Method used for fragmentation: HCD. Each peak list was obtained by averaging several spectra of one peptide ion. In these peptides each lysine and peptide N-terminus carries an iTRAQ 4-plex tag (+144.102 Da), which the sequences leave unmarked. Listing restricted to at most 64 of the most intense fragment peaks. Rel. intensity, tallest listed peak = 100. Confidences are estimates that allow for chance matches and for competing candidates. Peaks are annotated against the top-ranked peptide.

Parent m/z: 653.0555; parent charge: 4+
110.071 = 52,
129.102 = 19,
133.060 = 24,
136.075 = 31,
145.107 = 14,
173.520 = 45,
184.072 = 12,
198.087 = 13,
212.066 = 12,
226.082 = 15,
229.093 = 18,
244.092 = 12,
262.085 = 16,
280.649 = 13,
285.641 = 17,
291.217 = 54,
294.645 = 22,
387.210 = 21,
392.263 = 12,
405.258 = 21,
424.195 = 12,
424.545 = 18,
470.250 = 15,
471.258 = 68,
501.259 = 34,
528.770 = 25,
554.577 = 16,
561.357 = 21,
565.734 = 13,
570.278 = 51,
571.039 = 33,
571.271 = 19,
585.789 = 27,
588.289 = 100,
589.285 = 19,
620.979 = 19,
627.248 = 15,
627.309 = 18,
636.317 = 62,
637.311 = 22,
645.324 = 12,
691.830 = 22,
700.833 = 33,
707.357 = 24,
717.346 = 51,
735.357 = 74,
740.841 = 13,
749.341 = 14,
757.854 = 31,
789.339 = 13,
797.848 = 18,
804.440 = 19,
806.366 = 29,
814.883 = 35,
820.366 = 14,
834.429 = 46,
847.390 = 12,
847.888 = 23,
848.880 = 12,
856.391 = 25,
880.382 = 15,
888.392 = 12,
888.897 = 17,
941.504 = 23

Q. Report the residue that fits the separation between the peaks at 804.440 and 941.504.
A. Taking the difference yields 137.064, in agreement with histidine (H), residue mass 137.059.

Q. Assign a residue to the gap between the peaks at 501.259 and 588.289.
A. The observed gap, 87.030, agrees with the residue mass of serine (S), 87.032.

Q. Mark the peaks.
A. 110.071: H immonium; 145.107: intact tag; 226.082: internal NE-18; 229.093: internal NN; 244.092: internal NE; 262.085: internal M(ox)N; 291.217: y1; 387.210: b2; 424.545: y9^3; 471.258: y6^2; 501.259: b3; 528.770: y7^2; 561.357: y3; 570.278: b4-18; 571.271: b4-17; 585.789: y8^2; 588.289: b4; 589.285: b4 13C; 627.309: y9-18^2; 636.317: y9^2; 691.830: y10-18^2; 700.833: y10^2; 707.357: a5; 717.346: b5-18; 735.357: b5; 749.341: y11-17^2; 757.854: y11^2; 804.440: y5; 806.366: y12-17^2; 814.883: y12^2; 834.429: b6; 856.391: y13-64^2; 888.392: y13^2; 888.897: y13^2 13C; 941.504: y6

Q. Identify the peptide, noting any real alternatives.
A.
1) NQNSFVM(ox)NNETNDHNENRK | 99%